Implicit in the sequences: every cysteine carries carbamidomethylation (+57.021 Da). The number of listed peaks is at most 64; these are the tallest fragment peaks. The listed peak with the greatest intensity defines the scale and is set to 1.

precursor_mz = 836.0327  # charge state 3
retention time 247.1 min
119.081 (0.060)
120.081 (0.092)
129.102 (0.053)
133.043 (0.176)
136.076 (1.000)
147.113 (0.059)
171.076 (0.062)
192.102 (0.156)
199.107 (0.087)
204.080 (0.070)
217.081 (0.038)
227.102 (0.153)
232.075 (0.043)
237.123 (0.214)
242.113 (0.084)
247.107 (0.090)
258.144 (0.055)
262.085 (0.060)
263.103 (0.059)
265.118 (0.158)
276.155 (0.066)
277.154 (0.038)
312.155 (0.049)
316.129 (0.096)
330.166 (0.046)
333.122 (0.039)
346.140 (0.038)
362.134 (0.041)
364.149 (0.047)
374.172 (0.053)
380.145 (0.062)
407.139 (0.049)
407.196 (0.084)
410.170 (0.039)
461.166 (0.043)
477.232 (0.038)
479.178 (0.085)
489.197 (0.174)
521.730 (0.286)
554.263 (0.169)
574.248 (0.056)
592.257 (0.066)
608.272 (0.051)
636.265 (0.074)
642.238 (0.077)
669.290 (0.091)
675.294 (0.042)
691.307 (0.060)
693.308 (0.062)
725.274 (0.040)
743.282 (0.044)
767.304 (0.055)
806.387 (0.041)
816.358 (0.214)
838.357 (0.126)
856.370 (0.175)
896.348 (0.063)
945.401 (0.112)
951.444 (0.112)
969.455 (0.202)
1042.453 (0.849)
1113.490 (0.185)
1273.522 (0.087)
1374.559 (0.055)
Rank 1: YTDFDTLIYTCAPEFDFMEK
Certainty: 99%
Formula: C115H160N22O37S2
Calculated monoisotopic mass: 2505.0756 Da
Precursor error: +0.3 ppm
Share of listed intensity explained: 86%
Bond coverage: 17 of 19
Source protein: Probable C-mannosyltransferase DPY19L2 (DPY19L2, Q6NUT2)
Measured neutral mass: 2505.076 Da
Order taken from the database: Y1-T2, F4-D5
Annotated peaks: 147.113 [y1]; 276.155 [y2]; 407.196 [y3]; 554.263 [y4]; 669.290 [y5]; 816.358 [y6]; 945.401 [y7]; 1042.453 [y8]; 521.730 [y8^2]; 1113.490 [y9]; 1273.522 [y10]; 1374.559 [y11]; 265.118 [b2]; 380.145 [b3]; 642.238 [b5]; 743.282 [b6]; 856.370 [b7]; 969.455 [b8]; 129.102 [y1-H2O]; 258.144 [y2-H2O]; 247.107 [b2-H2O]; 362.134 [b3-H2O]; 725.274 [b6-H2O]; 838.357 [b7-H2O]; 951.444 [b8-H2O]; 237.123 [a2]; 199.107 [internal PE-CO]; 204.080 [internal CA-CO]; 217.081 [internal TD]; 227.102 [internal PE]; 232.075 [internal CA]; 262.085 [internal TC]; 263.103 [internal DF]; 277.154 [internal IY]; 312.155 [internal DTL-H2O]; 330.166 [internal DTL]; 333.122 [internal TCA]; 346.140 [internal TDF-H2O]; 364.149 [internal TDF]; 374.172 [internal PEF]; 410.170 [internal FDF]; 477.232 [internal FDTL]; 479.178 [internal TDFD]; 489.197 [internal PEFD]; 636.265 [internal PEFDF]; 767.304 [internal PEFDFM]; 120.081 [imm F]; 133.043 [imm C(cam)]; 136.076 [imm Y]

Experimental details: The sample was taken from Homo sapiens. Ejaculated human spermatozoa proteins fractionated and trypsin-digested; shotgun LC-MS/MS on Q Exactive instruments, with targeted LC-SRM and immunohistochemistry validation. Sample conditions: material: ejaculated spermatozoa. The protease here was trypsin. These are HCD spectra.